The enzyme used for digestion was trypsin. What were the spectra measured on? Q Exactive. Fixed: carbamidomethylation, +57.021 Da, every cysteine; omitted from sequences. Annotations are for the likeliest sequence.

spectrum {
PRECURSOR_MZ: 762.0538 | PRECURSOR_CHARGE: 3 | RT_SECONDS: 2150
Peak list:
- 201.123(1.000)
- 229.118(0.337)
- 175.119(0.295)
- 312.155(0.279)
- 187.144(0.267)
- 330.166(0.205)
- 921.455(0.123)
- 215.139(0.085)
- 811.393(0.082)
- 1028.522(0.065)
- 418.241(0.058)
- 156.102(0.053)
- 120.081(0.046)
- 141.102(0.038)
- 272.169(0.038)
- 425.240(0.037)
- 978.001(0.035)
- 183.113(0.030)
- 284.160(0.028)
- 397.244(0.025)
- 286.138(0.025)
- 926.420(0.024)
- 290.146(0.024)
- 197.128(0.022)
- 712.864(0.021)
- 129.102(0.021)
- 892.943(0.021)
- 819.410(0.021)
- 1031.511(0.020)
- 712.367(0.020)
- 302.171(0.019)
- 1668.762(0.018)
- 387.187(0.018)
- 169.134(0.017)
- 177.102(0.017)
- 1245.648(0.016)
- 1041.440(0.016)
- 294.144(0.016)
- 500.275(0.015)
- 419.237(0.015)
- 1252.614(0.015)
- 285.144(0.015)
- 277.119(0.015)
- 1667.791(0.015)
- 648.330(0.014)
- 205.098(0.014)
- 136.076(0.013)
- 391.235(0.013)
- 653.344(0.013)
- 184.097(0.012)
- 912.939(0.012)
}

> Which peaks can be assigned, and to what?
120.081 = immonium F, 136.076 = immonium Y, 175.119 = y1, 177.102 = GF-CO internal, 187.144 = IT-CO internal, 197.128 = IT-H2O internal, 201.123 = a2, 205.098 = GF internal, 215.139 = IT internal, 229.118 = b2, 290.146 = y2, 302.171 = a3, 312.155 = b3-H2O, 330.166 = b3, 418.241 = y3, 425.240 = b4-H2O, 500.275 = b5, 648.330 = y5, 712.367 = y11(2+), 712.864 = y11(2+) iso1, 811.393 = y6, 819.410 = y13(2+), 892.943 = y14(2+), 912.939 = y15-NH3(2+), 921.455 = y15(2+), 926.420 = y7, 978.001 = y16(2+), 1028.522 = y17(2+), 1041.440 = y8

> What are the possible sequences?
DITLGFVDLLRDDYTEKDR, 0.99

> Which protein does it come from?
Ribulose bisphosphate carboxylase large chain (rbcL, A0A0G2QXK2), residues 340 to 358.

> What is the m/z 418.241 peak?
For m/z 418.241, the assignment is y3: the last 3 residues (KDR), charge 1+.

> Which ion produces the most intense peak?
m/z 201.123: a2, the first 2 residues (DI), charge 1+, minus CO.